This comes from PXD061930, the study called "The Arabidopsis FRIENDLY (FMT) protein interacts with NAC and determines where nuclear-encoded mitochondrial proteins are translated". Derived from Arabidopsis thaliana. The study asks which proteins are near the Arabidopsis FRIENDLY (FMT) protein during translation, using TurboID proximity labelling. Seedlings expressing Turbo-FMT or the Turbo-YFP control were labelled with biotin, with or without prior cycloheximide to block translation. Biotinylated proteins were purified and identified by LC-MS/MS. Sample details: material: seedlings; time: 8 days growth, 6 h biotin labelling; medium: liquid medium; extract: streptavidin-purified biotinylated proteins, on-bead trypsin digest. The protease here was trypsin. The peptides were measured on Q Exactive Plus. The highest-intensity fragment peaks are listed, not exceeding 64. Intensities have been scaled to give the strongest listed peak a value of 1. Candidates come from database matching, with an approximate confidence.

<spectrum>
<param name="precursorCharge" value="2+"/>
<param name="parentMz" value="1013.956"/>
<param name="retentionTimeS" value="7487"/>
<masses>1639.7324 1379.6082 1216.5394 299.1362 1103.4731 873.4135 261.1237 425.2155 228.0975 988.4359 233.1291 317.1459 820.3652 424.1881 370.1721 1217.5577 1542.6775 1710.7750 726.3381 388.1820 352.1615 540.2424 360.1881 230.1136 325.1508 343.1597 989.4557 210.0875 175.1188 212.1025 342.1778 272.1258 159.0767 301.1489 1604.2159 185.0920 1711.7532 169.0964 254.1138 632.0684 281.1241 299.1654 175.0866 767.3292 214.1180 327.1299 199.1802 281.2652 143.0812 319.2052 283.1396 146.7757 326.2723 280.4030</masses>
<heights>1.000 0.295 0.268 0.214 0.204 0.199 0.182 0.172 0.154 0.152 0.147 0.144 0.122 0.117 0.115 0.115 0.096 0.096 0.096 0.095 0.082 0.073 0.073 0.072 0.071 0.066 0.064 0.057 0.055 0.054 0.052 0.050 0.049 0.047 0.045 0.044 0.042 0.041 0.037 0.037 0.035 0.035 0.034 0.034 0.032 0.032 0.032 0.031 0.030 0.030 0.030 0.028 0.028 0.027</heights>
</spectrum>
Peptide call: ASSAAPYYLDDFSVDSYR [very high]
Molecular formula: C91H127N21O32 | Cleavages seen: 13 of 17 | Residues the ladder does not order: A1-S2, S3-A4, S13-V14, S16-Y17
Assigned peaks:
ion	m/z
internal AA	143.0812
b_2	159.0767
internal AP	169.0964
y_1	175.1188
internal SAA-H2O	212.1025
b_3-H2O	228.0975
internal SAA	230.1136
internal PY-CO	233.1291
internal PY	261.1237
b_4-H2O	299.1362
b_4	317.1459
a_5	360.1881
b_5-H2O	370.1721
b_5	388.1820
internal PYY	424.1881
y_3	425.2155
y_4	540.2424
y_6	726.3381
internal PYYLDD	767.3292
y_13(2+)	820.3652
y_7	873.4135
y_8	988.4359
y_9	1103.4731
y_10	1216.5394
y_11	1379.6082
y_12	1542.6775
y_13	1639.7324
y_14	1710.7750